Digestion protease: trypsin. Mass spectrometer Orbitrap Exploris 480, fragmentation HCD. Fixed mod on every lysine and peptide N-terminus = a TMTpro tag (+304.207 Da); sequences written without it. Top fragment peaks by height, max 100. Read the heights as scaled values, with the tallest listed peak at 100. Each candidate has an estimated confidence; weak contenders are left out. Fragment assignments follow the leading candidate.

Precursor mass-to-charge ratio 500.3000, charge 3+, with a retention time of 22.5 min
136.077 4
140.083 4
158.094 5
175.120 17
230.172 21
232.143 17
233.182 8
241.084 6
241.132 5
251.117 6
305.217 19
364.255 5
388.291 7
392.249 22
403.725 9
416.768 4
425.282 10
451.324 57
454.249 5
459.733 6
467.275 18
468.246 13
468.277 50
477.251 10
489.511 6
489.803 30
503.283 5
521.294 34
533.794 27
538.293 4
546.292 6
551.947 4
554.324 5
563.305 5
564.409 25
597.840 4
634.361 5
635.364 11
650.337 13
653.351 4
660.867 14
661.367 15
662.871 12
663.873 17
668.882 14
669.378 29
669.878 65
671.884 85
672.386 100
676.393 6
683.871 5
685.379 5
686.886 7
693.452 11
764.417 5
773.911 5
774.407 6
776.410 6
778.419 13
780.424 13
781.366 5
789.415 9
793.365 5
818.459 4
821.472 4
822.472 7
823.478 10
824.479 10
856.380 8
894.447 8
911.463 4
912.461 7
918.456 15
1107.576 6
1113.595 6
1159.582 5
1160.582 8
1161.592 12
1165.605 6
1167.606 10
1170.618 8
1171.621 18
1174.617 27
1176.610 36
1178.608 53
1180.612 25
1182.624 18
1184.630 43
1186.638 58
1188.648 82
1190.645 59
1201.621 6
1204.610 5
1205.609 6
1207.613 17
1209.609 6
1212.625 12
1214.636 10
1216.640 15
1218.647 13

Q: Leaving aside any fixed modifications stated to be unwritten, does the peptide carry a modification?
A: No, nothing to report.

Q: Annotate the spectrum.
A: y1 +K at 451.32, y2 +I at 564.41, y3 +E at 693.45, y4^2+ +R at 425.28, y5^2+ +E at 489.80, y6^2+ +E at 554.32, b1 +S at 392.25, b2 +E at 521.29, b3 +E at 650.34, b4^2+ +R at 403.73, b5^2+ +E at 468.25, y4-NH3^2+ at 416.77, b2-H2O at 503.28, b4-NH3 at 789.42, b5-NH3 at 918.46, b5-NH3^2+ at 459.73, a1 at 364.26, tag ion at 305.22

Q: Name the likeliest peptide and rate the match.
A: SEEREIK (0.99)

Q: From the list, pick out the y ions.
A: y1, y2, y3, y4, y5 and y6.